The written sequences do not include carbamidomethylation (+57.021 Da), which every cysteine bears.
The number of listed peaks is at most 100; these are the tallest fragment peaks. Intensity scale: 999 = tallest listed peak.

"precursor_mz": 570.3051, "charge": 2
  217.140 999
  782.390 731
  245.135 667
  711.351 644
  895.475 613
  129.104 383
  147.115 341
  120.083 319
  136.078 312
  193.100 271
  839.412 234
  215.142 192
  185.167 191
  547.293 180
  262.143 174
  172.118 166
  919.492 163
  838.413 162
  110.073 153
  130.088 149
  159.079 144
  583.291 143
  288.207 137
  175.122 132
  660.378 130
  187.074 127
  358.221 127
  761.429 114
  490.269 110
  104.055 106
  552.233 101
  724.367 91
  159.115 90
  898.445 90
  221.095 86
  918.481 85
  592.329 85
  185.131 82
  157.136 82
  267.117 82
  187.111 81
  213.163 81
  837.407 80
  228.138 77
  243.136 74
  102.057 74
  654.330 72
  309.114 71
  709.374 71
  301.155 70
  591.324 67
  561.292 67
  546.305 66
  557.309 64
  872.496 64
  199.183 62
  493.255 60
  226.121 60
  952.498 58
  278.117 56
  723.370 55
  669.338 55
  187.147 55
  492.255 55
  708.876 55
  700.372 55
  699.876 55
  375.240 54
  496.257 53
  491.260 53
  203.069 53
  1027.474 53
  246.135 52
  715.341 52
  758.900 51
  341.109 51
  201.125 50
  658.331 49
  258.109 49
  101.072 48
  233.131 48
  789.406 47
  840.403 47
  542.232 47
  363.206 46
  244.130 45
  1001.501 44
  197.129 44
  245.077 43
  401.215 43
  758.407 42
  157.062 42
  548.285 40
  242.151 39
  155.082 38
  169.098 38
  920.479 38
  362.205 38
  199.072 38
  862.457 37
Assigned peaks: 104.055 = immonium M; 136.078 = immonium Y; 175.122 = y1; 217.140 = a2; 242.151 = IAG internal; 245.135 = b2; 358.221 = b3; 496.257 = y4; 583.291 = y5; 654.330 = y6; 711.351 = y7; 782.390 = y8; 895.475 = y9
Matches:
- MIIAGASAYSR | near certain
Modified residues: none
Monoisotopic mass: 1138.5805 Da
Backbone bonds with an ion: 7 of 10
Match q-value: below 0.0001
Taxon: Carnobacterium divergens
Precursor neutral mass: 1138.596 Da
Residues the ladder does not order: M1-I2, A8-S10

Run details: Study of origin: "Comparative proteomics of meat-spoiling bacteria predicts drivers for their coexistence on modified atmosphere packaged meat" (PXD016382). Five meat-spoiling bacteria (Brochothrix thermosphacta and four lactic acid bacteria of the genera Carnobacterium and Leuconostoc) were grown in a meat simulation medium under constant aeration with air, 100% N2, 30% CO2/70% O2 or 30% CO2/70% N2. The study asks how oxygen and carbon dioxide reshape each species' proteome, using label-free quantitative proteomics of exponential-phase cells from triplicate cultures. Sample conditions: material: bacterial cells; medium: meat simulation medium; time: exponential growth phase. Peptides were generated by digestion with trypsin. Note that the data were acquired on Q Exactive HF-X with HCD fragmentation.